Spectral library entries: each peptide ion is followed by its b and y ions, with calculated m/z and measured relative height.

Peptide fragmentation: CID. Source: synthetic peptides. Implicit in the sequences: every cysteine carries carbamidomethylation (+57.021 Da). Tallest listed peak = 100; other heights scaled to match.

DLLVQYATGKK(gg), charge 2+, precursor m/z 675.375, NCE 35
> 229.118|24.0 b_2
> 261.156|18.0 y_1
> 342.202|51.0 b_3
> 389.251|8.0 y_2
> 391.214|1.0 y_6^2
> 441.271|25.0 b_4
> 446.272|40.0 y_3
> 455.243|3.0 y_7^2
> 504.777|8.0 y_8^2
> 545.301|1.0 b_10^2
> 547.320|41.0 y_4
> 561.319|21.0 y_9^2
> 569.329|8.0 b_5
> 618.357|100.0 y_5
> 732.393|17.0 b_6
> 781.420|70.0 y_6
> 803.430|15.0 b_7
> 904.477|14.0 b_8
> 909.479|68.0 y_7
> 961.499|4.0 b_9
> 1008.547|36.0 y_8
> 1089.594|7.0 b_10
> 1121.631|4.0 y_9

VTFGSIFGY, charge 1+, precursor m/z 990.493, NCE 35
> 348.192|10.7 b_3
> 386.171|8.9 y_3
> 405.213|19.6 b_4
> 492.245|7.1 b_5
> 499.255|8.9 y_4
> 586.287|8.9 y_5
> 605.329|66.1 b_6
> 643.309|12.5 y_6
> 752.398|71.4 b_7
> 790.377|100.0 y_7
> 809.419|46.4 b_8
> 891.425|7.1 y_8

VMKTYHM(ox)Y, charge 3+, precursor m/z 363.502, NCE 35
> 182.081|3.0 y_1
> 231.116|2.0 b_2
> 329.117|3.0 y_2
> 380.694|2.0 b_6^2
> 429.694|27.0 y_6^2
> 454.212|14.0 b_7^2
> 495.215|100.0 y_7^2
> 730.286|2.0 y_5

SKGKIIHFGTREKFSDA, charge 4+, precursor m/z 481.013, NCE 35
> 216.134|4.0 b_2
> 382.742|6.0 b_7^2
> 401.251|1.0 b_4
> 409.244|2.0 b_11^3
> 439.182|1.0 y_4
> 452.258|3.0 b_12^3
> 456.277|2.0 b_8^2
> 469.905|3.0 y_12^3
> 494.956|1.0 b_13^3
> 505.749|5.0 y_9^2
> 507.600|3.0 y_13^3
> 514.335|1.0 b_5
> 535.311|2.0 b_10^2
> 543.979|6.0 b_14^3
> 550.298|6.0 y_14^3
> 567.277|4.0 y_5
> 569.306|100.0 y_15^3
> 572.990|9.0 b_15^3
> 579.283|28.0 y_10^2
> 612.004|21.0 y_16^3
> 627.419|2.0 b_6
> 647.812|11.0 y_11^2
> 677.883|1.0 b_12^2
> 696.320|2.0 y_6
> 704.354|7.0 y_12^2
> 760.896|19.0 y_13^2

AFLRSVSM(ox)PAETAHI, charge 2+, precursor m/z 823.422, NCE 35
> 269.161|16.0 y_2
> 340.198|4.0 y_3
> 381.219|1.0 b_7^2
> 441.246|11.0 y_4
> 488.298|4.0 b_4
> 538.781|1.0 b_10^2
> 570.288|5.0 y_5
> 575.330|1.0 b_5
> 579.777|3.0 y_11^2
> 641.325|2.0 y_6
> 653.827|2.0 b_12^2
> 657.827|3.0 y_12^2
> 674.398|10.0 b_6
> 689.345|3.0 b_13^2
> 714.369|5.0 y_13^2
> 738.378|38.0 y_7
> 757.875|100.0 b_14^2
> 761.430|9.0 b_7
> 787.903|3.0 y_14^2
> 885.413|3.0 y_8
> 908.466|49.0 b_8
> 972.445|5.0 y_9
> 1071.514|1.0 y_10
> 1076.556|10.0 b_10
> 1158.546|4.0 y_11
> 1205.598|21.0 b_11
> 1306.646|10.0 b_12
> 1314.647|14.0 y_12
> 1377.683|60.0 b_13

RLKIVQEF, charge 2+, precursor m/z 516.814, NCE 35
> 166.086|25.3 y_1
> 270.192|8.4 b_2
> 295.129|7.2 y_2
> 305.724|2.4 b_5^2
> 369.753|15.7 b_6^2
> 382.221|2.4 y_6^2
> 398.287|10.8 b_3
> 423.187|12.0 y_3
> 434.274|100.0 b_7^2
> 438.763|4.8 y_7^2
> 511.371|16.9 b_4
> 610.440|39.8 b_5
> 635.340|2.4 y_5
> 738.498|56.6 b_6
> 763.435|1.2 y_6
> 867.541|14.5 b_7
> 876.519|2.4 y_7

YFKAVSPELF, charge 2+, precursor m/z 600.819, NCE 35
> 279.170|10.0 y_2
> 311.139|10.0 b_2
> 439.234|6.0 b_3
> 461.737|8.0 b_8^2
> 505.266|52.0 y_4
> 510.271|11.0 b_4
> 518.279|83.0 b_9^2
> 519.287|3.0 y_9^2
> 592.298|100.0 y_5
> 609.340|68.0 b_5
> 691.366|2.0 y_6
> 696.372|38.0 b_6
> 762.403|7.0 y_7
> 793.424|3.0 b_7
> 890.498|24.0 y_8
> 922.467|27.0 b_8
> 1035.551|27.0 b_9
> 1037.567|1.0 y_9

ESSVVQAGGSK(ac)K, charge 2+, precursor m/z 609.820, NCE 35
> 217.082|1.0 b_2
> 304.114|2.0 b_3
> 317.218|5.0 y_2
> 359.198|1.0 y_7^2
> 403.182|6.0 b_4
> 404.250|9.0 y_3
> 408.732|5.0 y_8^2
> 458.267|3.0 y_9^2
> 461.272|16.0 y_4
> 502.251|23.0 b_5
> 518.293|69.0 y_5
> 536.767|1.0 b_11^2
> 545.299|1.0 y_11^2
> 589.330|71.0 y_6
> 630.309|6.0 b_6
> 701.346|14.0 b_7
> 717.389|100.0 y_7
> 758.368|4.0 b_8
> 815.389|3.0 b_9
> 816.457|78.0 y_8
> 902.421|1.0 b_10
> 915.526|8.0 y_9
> 1002.558|8.0 y_10
> 1072.527|7.0 b_11

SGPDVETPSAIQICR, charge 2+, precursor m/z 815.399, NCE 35
> 335.150|4.0 y_2
> 357.140|5.0 b_4
> 448.234|6.0 y_3
> 456.209|13.0 b_5
> 576.292|21.0 y_4
> 585.251|10.0 b_6
> 587.798|1.0 y_10^2
> 686.299|21.0 b_7
> 689.376|10.0 y_5
> 743.372|23.0 y_13^2
> 760.413|4.0 y_6
> 771.883|3.0 y_14^2
> 783.352|4.0 b_8
> 847.445|4.0 y_7
> 870.384|1.0 b_9
> 941.421|3.0 b_10
> 944.498|100.0 y_8
> 1045.546|51.0 y_9
> 1054.505|11.0 b_11
> 1174.589|60.0 y_10
> 1182.564|4.0 b_12
> 1273.657|6.0 y_11
> 1295.648|5.0 b_13
> 1455.678|2.0 b_14

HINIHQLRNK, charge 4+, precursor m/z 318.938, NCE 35
> 147.113|7.3 y_1
> 183.100|1.8 b_3^2
> 248.470|5.5 b_6^3
> 251.150|14.6 b_2
> 261.156|1.8 y_2
> 265.674|32.7 y_4^2
> 286.164|5.5 b_7^3
> 303.519|21.8 y_7^3
> 308.172|18.2 b_5^2
> 329.703|12.7 y_5^2
> 338.198|16.4 b_8^3
> 341.533|3.6 y_8^3
> 365.193|29.1 b_3
> 372.201|23.6 b_6^2
> 376.212|100.0 b_9^3
> 379.228|18.2 y_9^3
> 398.233|56.3 y_6^2
> 428.743|5.5 b_7^2
> 454.775|5.5 y_7^2
> 478.277|20.0 b_4
> 511.796|18.2 y_8^2
> 530.341|9.1 y_4

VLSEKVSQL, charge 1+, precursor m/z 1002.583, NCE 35
> 429.234|10.0 b_4
> 557.329|23.0 b_5
> 574.356|12.0 y_5
> 656.398|100.0 b_6
> 703.398|5.0 y_6
> 743.430|31.0 b_7
> 790.430|22.0 y_7
> 871.488|87.0 b_8

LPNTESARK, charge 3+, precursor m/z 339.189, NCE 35
> 211.144|1.0 b_2
> 231.145|4.0 y_4^2
> 295.666|1.0 y_5^2
> 303.214|1.0 y_2
> 325.187|2.0 b_3
> 403.212|27.0 y_7^2
> 426.235|1.0 b_4
> 435.227|1.0 b_8^2
> 451.738|100.0 y_8^2
> 461.283|2.0 y_4